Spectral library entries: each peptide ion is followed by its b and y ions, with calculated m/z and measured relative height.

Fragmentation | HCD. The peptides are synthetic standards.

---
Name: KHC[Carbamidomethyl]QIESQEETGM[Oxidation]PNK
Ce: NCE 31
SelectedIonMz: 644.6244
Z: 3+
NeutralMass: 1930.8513
masses: [358.208, 663.313, 921.398, 792.356, 562.265, 796.377, 398.692, 667.334, 570.759, 506.237, 266.161, 442.208, 883.409, 1011.468, 1136.489, 554.250, 635.280, 147.113, 334.171, 426.192, 505.244, 277.629, 261.156, 1049.457, 332.160, 1140.510, 714.315, 1265.531]
heights: [100, 57, 54, 53, 40, 38, 33, 31, 24, 20, 19, 19, 16, 15, 14, 13, 13, 11, 9, 8, 8, 7, 6, 6, 5, 5, 4, 3]
assignment: ["y3", "y6", "y8", "y7", "y5", "b6", "b6^2", "b5", "b9^2", "b8^2", "b2", "b7^2", "b7", "b8", "y10", "b4", "b10^2", "y1", "b5^2", "b3", "y4", "b4^2", "y2", "y9", "y6^2", "b9", "b12^2", "y11"]

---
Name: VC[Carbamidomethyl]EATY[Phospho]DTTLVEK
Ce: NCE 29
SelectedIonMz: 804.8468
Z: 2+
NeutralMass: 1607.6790
masses: [1220.545, 260.106, 1149.508, 1349.587, 389.149, 755.313, 1048.460, 276.155, 375.224, 690.403, 575.257, 589.356, 488.308, 147.113, 460.186, 610.776]
heights: [100, 76, 66, 50, 45, 37, 37, 26, 19, 18, 14, 13, 12, 11, 10, 10]
assignment: ["y10", "b2", "y9", "y11", "b3", "y12^2", "y8", "y2", "y3", "y6", "y9^2", "y5", "y4", "y1", "b4", "y10^2"]

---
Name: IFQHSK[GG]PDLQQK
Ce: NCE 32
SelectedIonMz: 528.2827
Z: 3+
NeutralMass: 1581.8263
masses: [728.394, 735.378, 597.815, 516.314, 1057.564, 364.701, 275.171, 147.113, 631.341, 261.160, 661.844, 1194.623, 970.532, 403.230, 855.447, 428.227, 526.277, 613.309, 1067.527]
heights: [100, 89, 46, 26, 26, 22, 18, 16, 16, 15, 11, 11, 10, 7, 7, 5, 5, 5, 4]
assignment: ["y6", "y11^2", "y9^2", "y4", "y8", "y6^2", "y2", "y1", "y5", "b2", "y10^2", "y9", "y7", "y3", "b6", "b6^2", "b4", "b5", "b8"]

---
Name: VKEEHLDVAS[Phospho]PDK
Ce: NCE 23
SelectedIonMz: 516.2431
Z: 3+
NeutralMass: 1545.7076
masses: [660.279, 724.327, 359.193, 811.323, 426.217, 623.315, 368.703, 312.161, 228.171, 696.296, 147.113, 475.751, 597.228, 462.707, 700.808, 531.237, 924.407, 595.758, 357.213, 851.426, 526.191]
heights: [100, 68, 37, 35, 31, 25, 23, 21, 17, 17, 15, 15, 14, 12, 12, 9, 9, 7, 5, 5, 3]
assignment: ["y11^2", "y12^2", "y3", "y7", "b7^2", "b5", "b6^2", "b5^2", "b2", "y6", "y1", "b8^2", "y5", "y8^2", "b12^2", "y9^2", "y8", "y10^2", "b3", "b7", "y4"]

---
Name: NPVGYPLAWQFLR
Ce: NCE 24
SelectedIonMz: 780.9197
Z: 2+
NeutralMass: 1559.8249
masses: [1030.583, 1250.668, 311.171, 531.256, 368.193, 723.898, 212.103, 1193.647, 515.795, 1349.736, 749.409, 820.446, 597.327, 175.119, 563.330, 933.531, 435.271, 1126.568]
heights: [100, 63, 29, 26, 19, 17, 16, 16, 9, 9, 8, 7, 5, 4, 4, 4, 3, 2]
assignment: ["y8", "y10", "b3", "b5", "b4", "y12^2", "b2", "y9", "y8^2", "y11", "y5", "y6", "y9^2", "y1", "y4", "y7", "y3", "b10"]

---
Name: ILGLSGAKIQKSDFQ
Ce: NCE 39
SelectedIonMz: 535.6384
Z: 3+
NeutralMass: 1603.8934
masses: [147.076, 227.175, 294.145, 284.197, 624.299, 604.817, 689.870, 865.441, 752.357, 993.536, 1208.627, 497.272, 746.412, 740.466, 561.301, 1121.595, 1064.573, 532.790, 496.204, 661.359, 409.172]
heights: [100, 61, 51, 47, 44, 29, 24, 23, 21, 17, 14, 10, 10, 9, 8, 8, 7, 5, 4, 4, 2]
assignment: ["y1", "b2", "y2", "b3", "y5", "y11^2", "y13^2", "y7", "y6", "y8", "y11", "y8^2", "y14^2", "b8", "y10^2", "y10", "y9", "y9^2", "y4", "y12^2", "y3"]

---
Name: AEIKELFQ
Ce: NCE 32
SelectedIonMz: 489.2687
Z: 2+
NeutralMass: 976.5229
masses: [147.076, 201.087, 777.451, 684.393, 294.145, 664.366, 571.309, 831.461, 314.171, 442.266, 407.229, 536.271, 906.493]
heights: [100, 51, 37, 33, 29, 29, 23, 12, 7, 7, 3, 3, 3]
assignment: ["y1", "b2", "y6", "b6", "y2", "y5", "b5", "b7", "b3", "b4", "y3", "y4", "y7"]

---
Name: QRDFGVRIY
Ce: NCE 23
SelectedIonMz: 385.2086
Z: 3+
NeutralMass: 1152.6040
masses: [451.266, 607.356, 550.335, 604.284, 430.230, 400.194, 182.081, 486.772, 513.280, 302.646, 547.262, 304.182, 275.671, 295.165, 274.135, 754.425, 200.601, 352.180, 377.716, 869.452]
heights: [100, 87, 61, 34, 32, 29, 27, 26, 19, 15, 11, 8, 6, 6, 5, 5, 4, 3, 2, 2]
assignment: ["y3", "y5", "y4", "b5", "b7^2", "b3", "y1", "b8^2", "y8^2", "b5^2", "b4", "y5^2", "y4^2", "y2", "b4^2", "y6", "b3^2", "b6^2", "y6^2", "y7"]

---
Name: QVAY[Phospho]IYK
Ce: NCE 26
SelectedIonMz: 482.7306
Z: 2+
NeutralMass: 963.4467
masses: [737.327, 369.167, 666.290, 147.113, 423.260, 310.176, 228.134, 836.395, 418.701, 818.348]
heights: [100, 59, 34, 31, 30, 28, 7, 7, 2, 1]
assignment: ["y5", "y5^2", "y4", "y1", "y3", "y2", "b2", "y6", "y6^2", "b6"]